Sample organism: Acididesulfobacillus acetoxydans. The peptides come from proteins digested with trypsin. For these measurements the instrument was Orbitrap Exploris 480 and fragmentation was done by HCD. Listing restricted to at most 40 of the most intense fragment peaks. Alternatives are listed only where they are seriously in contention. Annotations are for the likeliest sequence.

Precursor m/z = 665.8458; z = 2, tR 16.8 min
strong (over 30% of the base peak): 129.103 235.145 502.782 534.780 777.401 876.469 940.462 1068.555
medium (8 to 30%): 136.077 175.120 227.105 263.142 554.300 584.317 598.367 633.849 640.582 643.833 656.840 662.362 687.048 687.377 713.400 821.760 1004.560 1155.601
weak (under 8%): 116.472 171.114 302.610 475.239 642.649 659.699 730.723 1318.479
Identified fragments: 175.120 is y1 | 662.362 is y6 | 777.401 is y7 | 940.462 is y8 | 1068.555 is y9 | 534.780 is y9(2+) | 584.317 is y10(2+) | 263.142 is b2 | 554.300 is b4 | 598.367 is y6-64 | 713.400 is y7-64 | 1004.560 is y9-64 | 502.782 is y9-64(2+) | 235.145 is a2 | 633.849 is precursor-64(2+) | 656.840 is precursor-18(2+) | 171.114 is internal VA | 136.077 is immonium Y
Rank 1: YVKYDLM[Oxidation]GVAR
Posterior probability: 0.99
Mods: oxidation on M7; Formula: C60H95N15O17S; Calculated mass: 1329.6751 Da; Precursor error: +1.5 ppm; Explained intensity: 66%